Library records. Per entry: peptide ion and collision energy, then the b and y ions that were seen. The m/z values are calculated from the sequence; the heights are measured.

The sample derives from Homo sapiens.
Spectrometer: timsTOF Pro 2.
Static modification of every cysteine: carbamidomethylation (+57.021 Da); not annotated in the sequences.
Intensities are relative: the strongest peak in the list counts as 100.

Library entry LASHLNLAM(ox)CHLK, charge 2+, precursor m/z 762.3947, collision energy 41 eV
{397.256, 87} = y3
{409.219, 95} = b4
{522.303, 47} = b5
{557.286, 86} = y4
{636.346, 64} = b6
{704.322, 61} = y5
{775.359, 28} = y6
{888.443, 49} = y7
{967.503, 100} = b9
{1002.486, 77} = y8
{1115.570, 59} = y9
{1127.534, 23} = b10
{1410.698, 10} = y12

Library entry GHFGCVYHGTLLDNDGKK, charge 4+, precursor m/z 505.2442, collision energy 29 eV
{275.208, 36} = y2
{281.153, 64} = y5 2+
{329.642, 15} = b6 2+
{342.156, 100} = b3
{447.256, 33} = y4
{479.703, 50} = b8 2+
{558.738, 48} = b10 2+
{561.299, 49} = y5
{599.315, 58} = y11 2+
{615.280, 69} = b11 2+
{658.277, 23} = b6
{676.326, 73} = y6
{789.410, 37} = y7
{821.340, 32} = b7

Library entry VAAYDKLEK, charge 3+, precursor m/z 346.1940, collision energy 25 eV
{276.155, 41} = y2
{389.239, 100} = y3
{398.216, 49} = y6 2+
{433.735, 56} = y7 2+
{469.253, 41} = y8 2+
{517.334, 61} = y4
{632.361, 78} = y5
{795.425, 45} = y6
{866.462, 88} = y7

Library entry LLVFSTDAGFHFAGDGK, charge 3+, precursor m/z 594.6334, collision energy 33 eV
{204.134, 31} = y2
{227.175, 68} = b2
{319.161, 50} = y3
{326.244, 34} = b3
{376.183, 26} = y4
{439.711, 28} = y8 2+
{447.220, 22} = y5
{468.222, 37} = y9 2+
{503.741, 25} = y10 2+
{561.254, 22} = y11 2+
{594.288, 28} = y6
{594.806, 34} = b11 2+
{611.778, 28} = y12 2+
{655.294, 100} = y13 2+
{728.828, 59} = y14 2+
{731.347, 43} = y7
{732.370, 14} = b14 2+
{776.419, 21} = b7
{778.362, 7} = y15 2+
{834.904, 45} = y16 2+
{878.416, 18} = y8
{935.437, 56} = y9
{1006.474, 30} = y10
{1121.501, 26} = y11
{1222.549, 29} = y12
{1309.581, 29} = y13

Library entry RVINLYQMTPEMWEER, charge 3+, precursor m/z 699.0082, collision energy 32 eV
{380.229, 100} = b6 2+
{433.204, 41} = y3
{444.259, 76} = b7 2+
{483.304, 35} = b4
{488.713, 88} = y7 2+
{560.303, 61} = b9 2+
{596.388, 91} = b5
{619.283, 57} = y4
{759.451, 25} = b6
{863.882, 54} = y13 2+
{879.367, 48} = y6
{887.510, 63} = b7
{896.431, 13} = b14 2+
{920.424, 72} = y14 2+
{960.953, 50} = b15 2+
{976.419, 52} = y7
{1018.550, 7} = b8
{1119.598, 40} = b9
{1208.507, 45} = y9
{1336.566, 8} = y10